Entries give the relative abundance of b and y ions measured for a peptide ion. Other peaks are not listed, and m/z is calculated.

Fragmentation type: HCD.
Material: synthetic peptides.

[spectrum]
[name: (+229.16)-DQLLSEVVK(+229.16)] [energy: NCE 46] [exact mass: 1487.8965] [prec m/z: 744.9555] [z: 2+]
[473.256:100] [b2]
[345.197:92] [b1]
[586.340:58] [b3]
[376.276:51] [y1]
[699.424:27] [b4]
[915.498:23] [b6]
[786.456:22] [b5]
[475.344:17] [y2]
[574.413:10] [y3]
[790.487:7] [y5]
[703.455:5] [y4]
[1014.567:4] [b7]
[903.571:3] [y6]

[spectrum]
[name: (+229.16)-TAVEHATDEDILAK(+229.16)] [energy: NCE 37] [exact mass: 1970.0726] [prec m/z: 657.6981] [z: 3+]
[630.366:100] [b4]
[384.216:83] [b5^2]
[649.807:66] [b10^2]
[447.313:62] [y2]
[560.397:58] [y3]
[376.276:44] [y1]
[527.772:31] [b8^2]
[419.735:28] [b6^2]
[501.323:22] [b3]
[673.481:20] [y4]
[767.425:15] [b5]
[788.508:14] [y5]
[402.255:12] [b2]
[470.258:12] [b7^2]
[592.293:10] [b9^2]
[1133.625:10] [y8]
[917.551:9] [y6]
[1032.578:9] [y7]
[838.462:6] [b6]
[706.349:4] [b11^2]
[331.218:3] [b1]
[1204.662:3] [y9]
[1298.606:2] [b10]
[939.510:1] [b7]
[1054.537:1] [b8]

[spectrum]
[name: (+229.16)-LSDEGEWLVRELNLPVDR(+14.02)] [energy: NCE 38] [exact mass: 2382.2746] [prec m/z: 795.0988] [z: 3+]
[189.135:100] [y1]
[860.420:32] [b6]
[885.965:27] [b13^2]
[545.313:25] [b3]
[762.438:25] [y12^2]
[919.992:24] [y15^2]
[1098.081:21] [b17^2]
[500.283:17] [y4]
[942.507:15] [b14^2]
[343.254:14] [b1]
[1021.021:13] [y17^2]
[1046.499:13] [b7]
[855.470:12] [y14^2]
[840.494:10] [y7]
[969.536:10] [y8]
[727.410:9] [y6]
[613.367:8] [y5]
[674.356:7] [b4]
[707.880:6] [b10^2]
[772.401:6] [b11^2]
[430.286:5] [b2]
[731.377:5] [b5]
[1159.583:5] [b8]
[828.943:4] [b12^2]
[304.162:3] [y2]
[991.033:3] [b15^2]
[1040.568:3] [b16^2]
[563.322:2] [y9^2]
[612.857:2] [y10^2]
[669.399:2] [y11^2]
[977.505:2] [y16^2]
[1258.652:2] [b9]
[826.960:1] [y13^2]

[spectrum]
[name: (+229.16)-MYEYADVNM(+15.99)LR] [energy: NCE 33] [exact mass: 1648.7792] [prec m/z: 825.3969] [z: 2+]
[361.211:100] [b1]
[1002.444:100] [b6]
[175.119:70] [y1]
[653.317:66] [b3]
[816.380:47] [b4]
[524.274:39] [b2]
[648.350:35] [y5]
[288.203:21] [y2]
[887.417:21] [b5]
[1101.512:17] [b7]
[1215.555:14] [b8]
[763.377:8] [y6]
[834.414:6] [y7]
[997.477:6] [y8]
[1289.583:5] [y10]
[1126.520:4] [y9]
[549.281:3] [y4]
[1362.591:3] [b9]
[1475.675:1] [b10]

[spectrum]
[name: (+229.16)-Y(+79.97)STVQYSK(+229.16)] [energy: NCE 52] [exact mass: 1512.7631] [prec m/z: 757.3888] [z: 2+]
[473.200:100] [b1]
[376.276:69] [y1]
[560.232:50] [b2]
[463.308:49] [y2]
[661.280:36] [b3]
[626.371:29] [y3]
[760.348:22] [b4]
[888.407:13] [b5]

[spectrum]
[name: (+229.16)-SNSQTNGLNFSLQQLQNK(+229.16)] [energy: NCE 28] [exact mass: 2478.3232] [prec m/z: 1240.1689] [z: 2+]
[376.276:100] [y1]
[1031.532:100] [b8]
[618.377:96] [y3]
[490.319:87] [y2]
[1187.695:80] [y8]
[987.578:74] [y6]
[1448.806:73] [y10]
[859.520:72] [y5]
[861.426:71] [b6]
[731.461:66] [y4]
[1292.643:61] [b10]
[646.336:50] [b4]
[1145.575:48] [b9]
[1334.763:48] [y9]
[1100.662:47] [y7]
[747.383:45] [b5]
[431.245:28] [b2]
[518.277:28] [b3]
[1492.759:27] [b12]
[918.448:26] [b7]
[1379.675:26] [b11]
[1620.818:26] [b13]
[1618.911:25] [y12]

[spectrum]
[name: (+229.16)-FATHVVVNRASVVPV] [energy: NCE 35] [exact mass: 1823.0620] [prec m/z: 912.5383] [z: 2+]
[805.472:100] [b13^2]
[215.139:80] [y2]
[755.938:76] [b12^2]
[706.404:45] [b11^2]
[549.323:43] [b3]
[448.276:41] [b2]
[377.239:37] [b1]
[1039.626:33] [y10]
[686.382:31] [b4]
[1275.753:26] [y12]
[785.451:25] [b5]
[884.519:23] [b6]
[1138.694:22] [y11]
[1376.801:18] [y13]
[1447.838:17] [y14]
[940.557:13] [y9]
[627.369:12] [b9^2]
[841.489:11] [y8]
[853.999:10] [b14^2]
[983.588:10] [b7]
[1609.938:8] [b13]
[727.446:6] [y7]
[314.207:5] [y3]
[662.888:3] [b10^2]

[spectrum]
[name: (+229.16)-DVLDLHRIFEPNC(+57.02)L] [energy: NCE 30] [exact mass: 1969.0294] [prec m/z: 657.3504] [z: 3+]
[734.411:100] [b10^2]
[839.959:70] [b12^2]
[672.377:25] [b4]
[292.133:23] [y2]
[669.890:23] [b9^2]
[503.228:14] [y4]
[539.814:11] [b7^2]
[596.356:9] [b8^2]
[782.938:4] [b11^2]
[785.461:4] [b5]
[919.975:4] [b13^2]
[132.102:3] [y1]
[345.197:3] [b1]
[406.175:2] [y3]
[444.266:2] [b2]
[461.763:2] [b6^2]
[557.350:2] [b3]
[649.837:2] [y10^2]
[593.295:1] [y9^2]
[1048.524:1] [y8]

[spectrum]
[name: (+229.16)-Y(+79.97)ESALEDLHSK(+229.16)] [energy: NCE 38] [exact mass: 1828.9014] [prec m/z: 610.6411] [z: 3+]
[463.308:100] [y2]
[300.687:46] [y3^2]
[1117.465:37] [b7]
[600.367:33] [y3]
[376.276:32] [y1]
[760.312:32] [b4]
[873.396:16] [b5]
[357.229:11] [y4^2]
[689.274:9] [b3]
[1002.438:8] [b6]
[1230.549:8] [b8]
[473.200:5] [b1]
[414.742:4] [y5^2]
[713.451:4] [y4]
[828.478:4] [y5]
[479.264:3] [y6^2]
[957.520:3] [y6]
[684.308:2] [b9^2]
[727.824:1] [b10^2]

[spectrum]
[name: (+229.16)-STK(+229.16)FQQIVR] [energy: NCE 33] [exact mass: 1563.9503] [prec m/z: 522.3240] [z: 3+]
[175.119:100] [y1]
[589.850:100] [b6^2]
[646.392:78] [b7^2]
[695.927:48] [b8^2]
[525.821:44] [b5^2]
[388.258:20] [b3^2]
[461.792:20] [b4^2]
[624.885:10] [y8^2]
[317.202:8] [b1]
[515.330:5] [y4]
[574.361:5] [y7^2]
[274.187:4] [y2]
[643.389:4] [y5]
[790.457:4] [y6]
[387.271:3] [y3]
[418.250:2] [b2]
[258.169:1] [y4^2]

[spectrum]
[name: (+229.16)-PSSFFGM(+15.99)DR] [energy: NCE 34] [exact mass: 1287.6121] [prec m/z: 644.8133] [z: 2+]
[175.119:100] [y1]
[648.355:31] [b4]
[795.424:22] [b5]
[852.445:20] [b6]
[501.287:13] [b3]
[290.146:12] [y2]
[414.255:11] [b2]
[1114.508:7] [b8]
[641.271:3] [y5]
[962.404:3] [y8]
[999.481:3] [b7]
[494.203:2] [y4]
[875.372:2] [y7]

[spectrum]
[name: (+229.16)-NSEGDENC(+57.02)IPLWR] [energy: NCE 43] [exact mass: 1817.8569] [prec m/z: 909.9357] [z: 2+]
[175.119:100] [y1]
[732.336:98] [b5]
[344.213:47] [b1]
[571.335:43] [y4]
[861.379:38] [b6]
[975.422:36] [b7]
[560.288:35] [b3]
[431.245:30] [b2]
[361.198:19] [y2]
[617.309:19] [b4]
[1087.535:14] [y8]
[1135.452:10] [b8]
[684.419:9] [y5]
[474.282:5] [y3]
[1259.584:5] [y10]